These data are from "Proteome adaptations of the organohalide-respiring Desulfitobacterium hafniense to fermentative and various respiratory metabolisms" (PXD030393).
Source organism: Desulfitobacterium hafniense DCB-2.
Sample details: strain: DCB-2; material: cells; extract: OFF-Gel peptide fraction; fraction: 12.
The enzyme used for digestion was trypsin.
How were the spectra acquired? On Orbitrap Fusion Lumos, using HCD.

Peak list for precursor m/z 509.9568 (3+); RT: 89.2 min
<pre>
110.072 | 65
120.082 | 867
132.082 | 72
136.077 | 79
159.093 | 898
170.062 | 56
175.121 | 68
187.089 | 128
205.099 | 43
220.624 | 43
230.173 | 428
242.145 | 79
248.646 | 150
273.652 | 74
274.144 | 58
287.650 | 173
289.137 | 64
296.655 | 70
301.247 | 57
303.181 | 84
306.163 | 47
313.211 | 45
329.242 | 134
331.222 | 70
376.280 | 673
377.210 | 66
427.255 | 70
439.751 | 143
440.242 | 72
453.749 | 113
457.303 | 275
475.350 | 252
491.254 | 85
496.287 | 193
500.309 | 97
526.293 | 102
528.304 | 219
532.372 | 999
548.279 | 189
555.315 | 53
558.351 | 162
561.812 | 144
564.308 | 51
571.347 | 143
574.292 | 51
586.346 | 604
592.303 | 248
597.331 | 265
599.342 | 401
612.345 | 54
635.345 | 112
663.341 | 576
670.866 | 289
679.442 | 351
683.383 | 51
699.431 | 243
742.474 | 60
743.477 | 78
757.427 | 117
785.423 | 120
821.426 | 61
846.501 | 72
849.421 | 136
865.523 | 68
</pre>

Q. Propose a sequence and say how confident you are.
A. [TMT6plex]-M[Oxidation]NTAWFGVK[TMT6plex]
Probability: 99%

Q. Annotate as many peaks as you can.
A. 532.372 y3, 159.093 immonium W, 120.082 immonium F, 376.280 y1, 663.341 b4, 230.173 cleaved tag, 599.342 b4-CH4SO, 679.442 y4, 475.350 y2, 592.303 b3, 528.304 b3-CH4SO, 849.421 b5, 785.423 b5-CH4SO, 635.345 a4, 491.254 b2, 427.255 b2-CH4SO, 865.523 y5, 377.210 b1, 821.426 a5, 574.292 b3-H2O, 564.308 a3, 205.099 int(FG)

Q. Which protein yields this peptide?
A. Multifunctional fusion protein (secD, B8FQU8), residues 398 to 406.

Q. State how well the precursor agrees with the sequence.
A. The computed m/z is 509.9513; the error is therefore +10.8 ppm.

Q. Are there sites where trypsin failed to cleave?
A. Missed cleavages: none.

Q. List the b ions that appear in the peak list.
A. b1, b2, b3, b4 and b5.